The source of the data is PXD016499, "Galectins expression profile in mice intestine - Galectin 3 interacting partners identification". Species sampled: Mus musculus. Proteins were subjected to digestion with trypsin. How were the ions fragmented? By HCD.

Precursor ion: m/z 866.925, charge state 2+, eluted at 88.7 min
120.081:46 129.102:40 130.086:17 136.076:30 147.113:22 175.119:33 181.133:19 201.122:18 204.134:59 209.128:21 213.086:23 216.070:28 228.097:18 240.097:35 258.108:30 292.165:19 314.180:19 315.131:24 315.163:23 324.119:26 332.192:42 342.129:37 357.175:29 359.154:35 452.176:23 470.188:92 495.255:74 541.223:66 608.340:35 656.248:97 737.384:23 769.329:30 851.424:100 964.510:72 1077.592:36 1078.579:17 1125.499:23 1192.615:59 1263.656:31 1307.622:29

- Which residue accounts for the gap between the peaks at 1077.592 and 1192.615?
  The two peaks differ by 115.023; this matches aspartate (D), residue mass 115.027.

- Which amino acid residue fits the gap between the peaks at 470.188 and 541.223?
  Spacing 71.035 -> alanine (A), residue mass 71.037.

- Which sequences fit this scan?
  (-17.03)-QTEQADLINELYQGK
Confidence: high, 99%

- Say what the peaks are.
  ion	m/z
y(1)-H2O	129.102
y(1)-NH3	130.086
imm Y	136.076
y(1)	147.113
y(2)	204.134
b(2)	213.086
int EQ-H2O	240.097
int EQ	258.108
y(3)-H2O	314.180
int QAD	315.131
y(3)-NH3	315.163
b(3)-H2O	324.119
y(3)	332.192
b(3)	342.129
int INE	357.175
int TEQ	359.154
b(4)-H2O	452.176
b(4)	470.188
y(4)	495.255
b(5)	541.223
y(5)	608.340
b(6)	656.248
y(6)	737.384
b(7)	769.329
y(7)	851.424
y(8)	964.510
y(9)	1077.592
b(10)	1125.499
y(10)	1192.615
y(11)	1263.656

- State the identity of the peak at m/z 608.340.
  m/z: 608.340 | Ion: y(5) | Description: the last 5 residues (LYQGK), charge 1+